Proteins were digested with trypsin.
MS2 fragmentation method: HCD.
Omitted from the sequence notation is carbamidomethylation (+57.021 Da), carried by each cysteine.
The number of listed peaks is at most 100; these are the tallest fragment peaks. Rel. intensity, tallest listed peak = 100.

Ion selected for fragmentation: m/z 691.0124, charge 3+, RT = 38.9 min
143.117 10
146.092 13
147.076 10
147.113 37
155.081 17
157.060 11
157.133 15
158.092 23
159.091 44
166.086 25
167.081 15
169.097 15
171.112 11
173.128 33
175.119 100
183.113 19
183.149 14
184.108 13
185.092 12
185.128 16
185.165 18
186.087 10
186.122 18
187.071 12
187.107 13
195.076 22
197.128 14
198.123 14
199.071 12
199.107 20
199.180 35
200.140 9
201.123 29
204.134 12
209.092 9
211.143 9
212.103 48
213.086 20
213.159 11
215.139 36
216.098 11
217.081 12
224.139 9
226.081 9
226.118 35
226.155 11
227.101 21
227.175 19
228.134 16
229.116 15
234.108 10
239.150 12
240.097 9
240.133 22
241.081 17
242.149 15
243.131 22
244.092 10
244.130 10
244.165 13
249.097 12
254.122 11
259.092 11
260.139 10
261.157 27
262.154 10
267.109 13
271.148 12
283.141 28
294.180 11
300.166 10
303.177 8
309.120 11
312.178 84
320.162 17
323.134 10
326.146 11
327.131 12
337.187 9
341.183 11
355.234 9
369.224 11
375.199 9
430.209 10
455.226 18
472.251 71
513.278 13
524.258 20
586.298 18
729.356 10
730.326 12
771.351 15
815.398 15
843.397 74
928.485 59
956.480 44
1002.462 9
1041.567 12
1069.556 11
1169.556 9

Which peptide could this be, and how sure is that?
NRIESEGGLIETWNPNNK
Confidence: 0.99

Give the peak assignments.
y1: 147.113
W immonium: 159.091
b3-NH3 2+: 184.108
int(EGG-H2O): 226.081
int(GGL): 228.134
int(EGG): 244.092
y2-NH3: 244.130
b2-NH3: 254.122
y2: 261.157
b2: 271.148
int(NPN): 326.146
y3: 375.199
y4-NH3: 455.226
y4: 472.251
b4: 513.278
y5: 586.298
b6: 729.356
a8: 815.398
b8: 843.397
a9: 928.485
b9: 956.480
y8: 1002.462
a10: 1041.567
b10: 1069.556

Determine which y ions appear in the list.
y1, y2, y3, y4, y5 and y8.